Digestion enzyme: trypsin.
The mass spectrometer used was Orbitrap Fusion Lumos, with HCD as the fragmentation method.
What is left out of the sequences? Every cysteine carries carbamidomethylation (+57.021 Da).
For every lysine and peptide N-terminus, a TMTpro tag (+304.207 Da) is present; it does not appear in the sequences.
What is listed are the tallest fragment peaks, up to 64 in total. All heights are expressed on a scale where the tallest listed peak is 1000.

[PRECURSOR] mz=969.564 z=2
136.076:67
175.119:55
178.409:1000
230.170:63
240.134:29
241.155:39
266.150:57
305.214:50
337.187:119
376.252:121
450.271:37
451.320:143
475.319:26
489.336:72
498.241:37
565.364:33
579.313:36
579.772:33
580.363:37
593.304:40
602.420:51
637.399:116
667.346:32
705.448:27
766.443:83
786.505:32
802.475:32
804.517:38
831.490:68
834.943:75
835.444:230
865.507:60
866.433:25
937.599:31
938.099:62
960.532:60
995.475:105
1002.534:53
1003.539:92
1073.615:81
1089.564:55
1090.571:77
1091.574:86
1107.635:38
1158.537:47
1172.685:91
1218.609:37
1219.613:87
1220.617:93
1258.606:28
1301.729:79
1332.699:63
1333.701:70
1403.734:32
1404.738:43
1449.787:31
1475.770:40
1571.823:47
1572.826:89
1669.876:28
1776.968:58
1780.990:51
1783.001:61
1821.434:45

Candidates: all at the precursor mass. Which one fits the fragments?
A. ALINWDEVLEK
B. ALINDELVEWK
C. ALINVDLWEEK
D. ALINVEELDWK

B = ALINDELVEWK. Matched b and y ions per candidate: 6 for A, 14 for B, 6 for C and 9 for D.

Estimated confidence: high, 99%
Peak annotations: 305.214 (cleaved tag), 376.252 (b1), 451.320 (y1), 489.336 (b2), 602.420 (b3), 637.399 (y2), 766.443 (y3), 831.490 (b5), 865.507 (y4), 960.532 (b6), 1073.615 (b7), 1107.635 (y6), 1172.685 (b8), 1301.729 (b9), 1449.787 (y9)